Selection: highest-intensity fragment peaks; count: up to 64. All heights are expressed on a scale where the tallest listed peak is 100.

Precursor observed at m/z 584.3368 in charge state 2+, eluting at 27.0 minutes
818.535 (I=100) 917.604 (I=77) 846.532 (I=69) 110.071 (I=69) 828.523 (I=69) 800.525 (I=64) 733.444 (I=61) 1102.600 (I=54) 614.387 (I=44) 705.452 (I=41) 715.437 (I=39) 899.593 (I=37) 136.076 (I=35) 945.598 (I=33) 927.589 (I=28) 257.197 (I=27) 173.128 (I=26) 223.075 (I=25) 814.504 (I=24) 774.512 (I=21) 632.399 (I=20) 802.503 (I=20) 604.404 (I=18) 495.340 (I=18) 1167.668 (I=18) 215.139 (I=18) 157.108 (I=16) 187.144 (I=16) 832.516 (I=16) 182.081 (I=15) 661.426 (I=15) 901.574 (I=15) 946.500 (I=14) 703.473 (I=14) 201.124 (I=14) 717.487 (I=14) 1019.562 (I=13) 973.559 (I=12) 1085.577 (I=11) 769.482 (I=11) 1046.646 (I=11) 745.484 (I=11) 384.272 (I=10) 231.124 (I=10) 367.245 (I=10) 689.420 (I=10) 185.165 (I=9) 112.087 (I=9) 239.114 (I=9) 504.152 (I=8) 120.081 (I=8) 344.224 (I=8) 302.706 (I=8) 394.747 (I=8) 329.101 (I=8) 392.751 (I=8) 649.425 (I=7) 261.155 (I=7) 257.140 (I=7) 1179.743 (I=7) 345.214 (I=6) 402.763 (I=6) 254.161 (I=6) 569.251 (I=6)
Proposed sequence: RPLKHTLVTC [very strong, 99%]
Monoisotopic mass: 1166.6594 Da; Mass error: -0.3 ppm; Intensity explained: 53%; Bond coverage: 8 of 9; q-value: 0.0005; Protein match: Cyclin-I (CCNI, Q14094); Species: Homo sapiens; Stretches of unproven order: R1-P2
Assigned peaks:
- a7, 818.535
- a8, 917.604
- b7, 846.532
- immonium H, 110.071
- b7-H2O, 828.523
- b6, 733.444
- b5-H2O, 614.387
- a6, 705.452
- b6-H2O, 715.437
- b8, 945.598
- b8-H2O, 927.589
- y2, 223.075
- b5, 632.399
- a5, 604.404
- b4, 495.340
- parent, 1167.668
- b9, 1046.646
- b3, 367.245
- immonium R-NH3, 112.087
- b2, 254.161

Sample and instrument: The sample under study is from Homo sapiens. Conditions of this sample: material: lung tumor tissue; clinical group: non-small cell lung carcinoma; extract: MHC class I immunoprecipitation (W6/32), eluted peptides. Digestion protocol: none (no protease). The spectra were recorded on orbitrap.